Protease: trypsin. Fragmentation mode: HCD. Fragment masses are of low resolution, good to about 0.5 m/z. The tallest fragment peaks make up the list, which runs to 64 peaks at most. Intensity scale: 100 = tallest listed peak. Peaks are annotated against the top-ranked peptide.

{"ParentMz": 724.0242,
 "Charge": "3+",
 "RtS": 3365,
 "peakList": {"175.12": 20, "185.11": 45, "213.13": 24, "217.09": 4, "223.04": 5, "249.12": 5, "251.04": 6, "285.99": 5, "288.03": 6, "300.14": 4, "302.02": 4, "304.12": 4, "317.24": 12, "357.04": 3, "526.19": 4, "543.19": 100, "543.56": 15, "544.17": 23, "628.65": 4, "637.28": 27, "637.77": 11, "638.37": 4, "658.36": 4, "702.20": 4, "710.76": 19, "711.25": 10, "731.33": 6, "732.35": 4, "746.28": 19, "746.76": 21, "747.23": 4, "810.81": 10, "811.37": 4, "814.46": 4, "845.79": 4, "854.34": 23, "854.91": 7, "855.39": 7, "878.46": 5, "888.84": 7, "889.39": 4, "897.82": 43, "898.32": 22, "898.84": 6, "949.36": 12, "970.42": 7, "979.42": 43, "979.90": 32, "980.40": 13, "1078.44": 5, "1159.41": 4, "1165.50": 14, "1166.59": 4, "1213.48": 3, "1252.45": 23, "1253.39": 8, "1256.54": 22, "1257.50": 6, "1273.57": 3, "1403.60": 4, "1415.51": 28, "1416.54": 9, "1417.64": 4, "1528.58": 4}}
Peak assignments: 175.12 is y1 | 185.11 is a2 | 213.13 is b2 | 300.14 is y3-17 | 317.24 is y3 | 526.19 is y5-17 | 543.19 is y5 | 637.28 is y11(2+) | 658.36 is y6 | 710.76 is y12(2+) | 746.76 is y13(2+) | 810.81 is y14(2+) | 897.82 is y16(2+) | 979.42 is y17(2+) | 1256.54 is y11-17 | 1257.50 is y11-17+i | 1273.57 is y11
Peptide: VLYSSEAFPTNFRDPEAAR [confident]
Theoretical neutral mass: 2169.0491 Da | Neutral mass: 2169.051 Da | Residues the ladder does not order: V1-L2, P9-R13, P15-E16